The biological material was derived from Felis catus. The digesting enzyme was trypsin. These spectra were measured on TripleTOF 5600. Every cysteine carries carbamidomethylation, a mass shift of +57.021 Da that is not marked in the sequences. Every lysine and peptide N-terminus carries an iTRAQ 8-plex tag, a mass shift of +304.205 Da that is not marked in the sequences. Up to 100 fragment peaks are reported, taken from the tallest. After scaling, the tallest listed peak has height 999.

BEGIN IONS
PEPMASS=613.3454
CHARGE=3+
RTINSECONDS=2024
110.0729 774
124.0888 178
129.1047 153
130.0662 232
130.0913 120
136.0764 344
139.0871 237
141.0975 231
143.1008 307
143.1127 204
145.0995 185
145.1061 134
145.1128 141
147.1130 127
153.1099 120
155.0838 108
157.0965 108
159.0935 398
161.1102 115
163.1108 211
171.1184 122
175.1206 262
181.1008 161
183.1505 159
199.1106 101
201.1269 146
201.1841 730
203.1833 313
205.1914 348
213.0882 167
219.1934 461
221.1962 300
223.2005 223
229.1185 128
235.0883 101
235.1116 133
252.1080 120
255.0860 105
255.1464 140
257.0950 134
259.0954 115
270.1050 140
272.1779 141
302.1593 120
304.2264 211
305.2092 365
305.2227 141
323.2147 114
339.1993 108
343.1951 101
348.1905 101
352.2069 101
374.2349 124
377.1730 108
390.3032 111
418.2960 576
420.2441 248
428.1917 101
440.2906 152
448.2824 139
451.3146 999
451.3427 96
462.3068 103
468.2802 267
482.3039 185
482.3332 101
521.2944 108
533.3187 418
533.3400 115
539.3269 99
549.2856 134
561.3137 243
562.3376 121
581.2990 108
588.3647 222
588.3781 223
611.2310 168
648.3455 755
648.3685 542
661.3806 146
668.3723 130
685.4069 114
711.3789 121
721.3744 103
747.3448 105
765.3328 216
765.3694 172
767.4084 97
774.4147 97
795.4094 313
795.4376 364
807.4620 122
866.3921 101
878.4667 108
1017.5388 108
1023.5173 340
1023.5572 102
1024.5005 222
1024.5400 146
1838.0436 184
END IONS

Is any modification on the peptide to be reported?
No, none.

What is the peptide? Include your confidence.
LDDFLDLNHK (99%)

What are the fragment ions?
mz,ion
451.3146,y1
110.0729,H immonium
648.3455,b3
418.2960,b1
533.3187,b2
305.2092,intact tag
1023.5173,b6
795.4094,b4
588.3781,y2
390.3032,a1
343.1951,y3-17^2+

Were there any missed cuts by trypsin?
No missed sites.

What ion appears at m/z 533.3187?
m/z 533.3187 is due to b2, that is, the first 2 residues (LD), charge 1+.

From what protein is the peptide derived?
Ubiquitin-like domain-containing CTD phosphatase 1 (UBLCP1, A0ABI7WS28), residues 297 to 306.

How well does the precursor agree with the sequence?
The computed m/z is 613.3471; the error is therefore -2.8 ppm.